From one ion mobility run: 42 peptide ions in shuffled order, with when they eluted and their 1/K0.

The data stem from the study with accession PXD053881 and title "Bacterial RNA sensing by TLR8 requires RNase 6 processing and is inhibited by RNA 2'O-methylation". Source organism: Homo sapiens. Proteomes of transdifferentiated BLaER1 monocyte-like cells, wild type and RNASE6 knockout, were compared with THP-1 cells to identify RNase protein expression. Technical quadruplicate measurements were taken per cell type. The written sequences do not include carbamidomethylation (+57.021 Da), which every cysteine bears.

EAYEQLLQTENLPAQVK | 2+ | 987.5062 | 69.7 min | 1.148
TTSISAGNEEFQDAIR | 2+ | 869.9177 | 50.5 min | 1.058
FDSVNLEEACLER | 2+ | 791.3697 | 58.8 min | 1.008
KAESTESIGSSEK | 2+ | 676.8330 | 4.5 min | 0.919
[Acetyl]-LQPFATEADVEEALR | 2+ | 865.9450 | 83.3 min | 1.079
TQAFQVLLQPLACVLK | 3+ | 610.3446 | 91.8 min | 0.884
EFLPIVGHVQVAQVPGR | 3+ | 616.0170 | 70.6 min | 0.894
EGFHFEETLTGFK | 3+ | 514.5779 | 67.8 min | 0.791
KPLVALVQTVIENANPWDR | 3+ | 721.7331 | 89.2 min | 0.904
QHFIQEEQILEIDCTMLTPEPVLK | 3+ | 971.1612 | 84.6 min | 1.023
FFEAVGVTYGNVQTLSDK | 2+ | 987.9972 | 72.3 min | 1.156
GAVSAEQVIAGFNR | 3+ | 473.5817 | 64.5 min | 0.759
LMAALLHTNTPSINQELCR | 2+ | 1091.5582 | 65.5 min | 1.261
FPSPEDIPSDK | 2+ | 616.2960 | 43.2 min | 0.892
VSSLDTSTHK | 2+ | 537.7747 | 6.1 min | 0.856
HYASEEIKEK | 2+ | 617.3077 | 5.9 min | 0.904
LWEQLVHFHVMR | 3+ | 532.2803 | 69.6 min | 0.843
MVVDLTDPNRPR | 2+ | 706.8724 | 34.6 min | 0.994
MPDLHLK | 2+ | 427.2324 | 28.3 min | 0.779
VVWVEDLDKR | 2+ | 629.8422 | 44.6 min | 0.957
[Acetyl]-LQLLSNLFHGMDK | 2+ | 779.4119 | 90.1 min | 1.096
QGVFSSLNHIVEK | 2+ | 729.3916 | 53.3 min | 0.992
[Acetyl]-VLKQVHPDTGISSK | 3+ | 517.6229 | 24.2 min | 0.846
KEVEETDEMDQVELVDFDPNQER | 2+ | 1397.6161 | 68.8 min | 1.316
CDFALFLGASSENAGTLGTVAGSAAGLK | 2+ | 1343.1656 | 86.9 min | 1.381
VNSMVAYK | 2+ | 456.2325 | 15.4 min | 0.773
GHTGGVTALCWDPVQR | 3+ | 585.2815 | 53.0 min | 0.801
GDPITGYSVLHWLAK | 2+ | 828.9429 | 80.7 min | 1.145
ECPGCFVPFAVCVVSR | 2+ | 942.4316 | 81.4 min | 1.112
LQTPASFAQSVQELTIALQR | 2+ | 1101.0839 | 90.9 min | 1.231
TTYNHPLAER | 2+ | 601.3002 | 8.7 min | 0.895
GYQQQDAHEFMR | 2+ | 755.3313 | 21.1 min | 1.017
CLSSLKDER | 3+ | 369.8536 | 9.0 min | 0.739
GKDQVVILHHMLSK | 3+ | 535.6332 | 29.1 min | 0.815
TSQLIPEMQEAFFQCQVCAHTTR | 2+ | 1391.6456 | 78.3 min | 1.409
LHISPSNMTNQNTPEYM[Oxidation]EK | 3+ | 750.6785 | 36.0 min | 0.890
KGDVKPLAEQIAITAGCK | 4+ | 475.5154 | 43.0 min | 0.790
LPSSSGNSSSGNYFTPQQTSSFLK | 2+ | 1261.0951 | 66.2 min | 1.261
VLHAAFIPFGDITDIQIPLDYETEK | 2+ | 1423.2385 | 90.2 min | 1.451
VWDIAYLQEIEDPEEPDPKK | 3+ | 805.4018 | 79.5 min | 0.950
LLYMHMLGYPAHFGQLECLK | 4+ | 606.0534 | 77.5 min | 0.916
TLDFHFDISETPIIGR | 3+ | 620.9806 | 82.9 min | 0.830